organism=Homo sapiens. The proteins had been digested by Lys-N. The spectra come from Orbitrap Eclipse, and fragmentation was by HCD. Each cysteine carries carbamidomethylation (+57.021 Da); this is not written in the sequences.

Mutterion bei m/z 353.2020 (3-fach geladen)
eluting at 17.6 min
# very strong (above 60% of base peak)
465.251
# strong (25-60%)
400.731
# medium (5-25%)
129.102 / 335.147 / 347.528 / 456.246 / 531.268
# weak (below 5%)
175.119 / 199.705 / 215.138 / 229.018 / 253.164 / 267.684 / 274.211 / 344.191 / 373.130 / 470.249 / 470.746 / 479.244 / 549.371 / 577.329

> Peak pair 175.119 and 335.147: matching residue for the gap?
Difference 160.028, in line with cysteine (C) with carbamidomethylation (residue mass 160.031).

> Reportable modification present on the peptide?
None to report.

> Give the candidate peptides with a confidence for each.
{"KEIRPVCR": 0.99}

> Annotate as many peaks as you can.
175.119 y1, 335.147 y2, 344.191 y5²⁺, 347.528 precursor-NH3³⁺, 400.731 y6²⁺, 456.246 y7-H2O²⁺, 465.251 y7²⁺, 531.268 y4

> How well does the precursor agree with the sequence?
The mass error is -1.9 ppm, as the calculated m/z is 353.2027.

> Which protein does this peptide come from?
Spliceosome RNA helicase DDX39B (DDX39B, Q13838), residues 233 to 240.